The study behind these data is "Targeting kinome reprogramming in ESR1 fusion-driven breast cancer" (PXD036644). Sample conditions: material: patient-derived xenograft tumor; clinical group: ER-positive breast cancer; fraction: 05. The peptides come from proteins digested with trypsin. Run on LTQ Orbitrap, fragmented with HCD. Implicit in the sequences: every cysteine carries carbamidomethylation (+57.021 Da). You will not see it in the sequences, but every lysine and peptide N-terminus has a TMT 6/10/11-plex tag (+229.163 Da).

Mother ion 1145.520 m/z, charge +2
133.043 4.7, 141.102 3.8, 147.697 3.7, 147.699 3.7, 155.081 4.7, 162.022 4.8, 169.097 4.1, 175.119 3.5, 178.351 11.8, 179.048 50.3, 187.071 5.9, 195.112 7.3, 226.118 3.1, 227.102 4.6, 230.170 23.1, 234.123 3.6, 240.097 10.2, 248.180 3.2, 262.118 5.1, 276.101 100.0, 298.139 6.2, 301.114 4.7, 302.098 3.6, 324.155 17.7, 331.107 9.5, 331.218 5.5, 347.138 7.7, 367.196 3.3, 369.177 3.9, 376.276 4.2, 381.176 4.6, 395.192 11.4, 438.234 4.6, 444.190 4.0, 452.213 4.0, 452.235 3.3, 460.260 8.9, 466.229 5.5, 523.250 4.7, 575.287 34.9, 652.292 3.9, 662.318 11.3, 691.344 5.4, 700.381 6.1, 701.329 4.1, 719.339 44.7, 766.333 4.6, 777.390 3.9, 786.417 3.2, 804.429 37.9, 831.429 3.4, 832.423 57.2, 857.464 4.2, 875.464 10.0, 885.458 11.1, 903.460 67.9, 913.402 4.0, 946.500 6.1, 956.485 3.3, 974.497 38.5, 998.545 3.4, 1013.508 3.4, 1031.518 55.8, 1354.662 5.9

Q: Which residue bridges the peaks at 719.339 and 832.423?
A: A gap of 113.084 fits leucine or isoleucine (L/I), residue mass 113.084.

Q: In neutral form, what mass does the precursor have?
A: The calculation (m/z − 1.00728) × 2 returns 2289.025 Da.

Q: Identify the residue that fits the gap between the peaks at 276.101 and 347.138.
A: The step is 71.037; alanine (A) has residue mass 71.037 and matches it.

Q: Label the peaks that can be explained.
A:
179.05 → y1 +C
276.10 → y2 +P
347.14 → y3 +A
331.22 → b1 +T
460.26 → b2 +E
575.29 → b3 +D
662.32 → b4 +S
719.34 → b5 +G
832.42 → b6 +L
903.46 → b7 +A
974.50 → b8 +A
1031.52 → b9 +G
1354.66 → b12 +PPE
701.33 → b5-H2O
885.46 → b7-H2O
956.49 → b8-H2O
1013.51 → b9-H2O
691.34 → a5
804.43 → a6
875.46 → a7
946.50 → a8
141.10 → int(AP-CO)
155.08 → int(GP)
169.10 → int(AP)
187.07 → int(GE)
195.11 → int(PP)
226.12 → int(AGP)
227.10 → int(PE)
234.12 → int(NF-CO)
262.12 → int(NF)
298.14 → int(PEA)
301.11 → int(GEN)
324.16 → int(PPE)
369.18 → int(PEAA)
381.18 → int(GPPE)
395.19 → int(PPEA)
466.23 → int(PPEAA)
523.25 → int(PPEAAG)
133.04 → Imm-C(cam)
230.17 → whole tag

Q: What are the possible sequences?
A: TEDSGLAAGPPEAAGENFAPC
P(correct): 99%
Close rivals: n/a

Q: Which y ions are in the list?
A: y1, y2 and y3.